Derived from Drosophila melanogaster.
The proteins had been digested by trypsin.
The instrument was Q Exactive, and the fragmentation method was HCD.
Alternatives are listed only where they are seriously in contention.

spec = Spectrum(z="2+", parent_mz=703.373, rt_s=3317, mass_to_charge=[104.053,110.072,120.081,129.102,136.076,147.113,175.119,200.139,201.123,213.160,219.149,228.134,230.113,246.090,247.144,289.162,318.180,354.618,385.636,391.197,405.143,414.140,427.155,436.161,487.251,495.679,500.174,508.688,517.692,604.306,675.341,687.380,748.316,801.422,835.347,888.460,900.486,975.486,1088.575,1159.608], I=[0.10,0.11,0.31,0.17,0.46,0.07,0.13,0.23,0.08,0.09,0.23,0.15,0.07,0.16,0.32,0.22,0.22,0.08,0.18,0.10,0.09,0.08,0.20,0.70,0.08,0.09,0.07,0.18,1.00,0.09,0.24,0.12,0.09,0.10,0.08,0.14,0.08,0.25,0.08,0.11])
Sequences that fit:
1) VFALSNVATVDNR	99%
Molecular formula: C61H100N18O20 | Bond coverage: 8 of 12 | Protein match: RNA helicase aquarius (salsa, Q7KSN8) | Protein positions: 363-375 | Species: Drosophila melanogaster
Fragment annotation: 120.081 = imm F, 175.119 = y1, 219.149 = a2, 247.144 = b2, 289.162 = y2, 318.180 = b3, 604.306 = y5, 675.341 = y6, 888.460 = y8, 975.486 = y9, 1088.575 = y10, 1159.608 = y11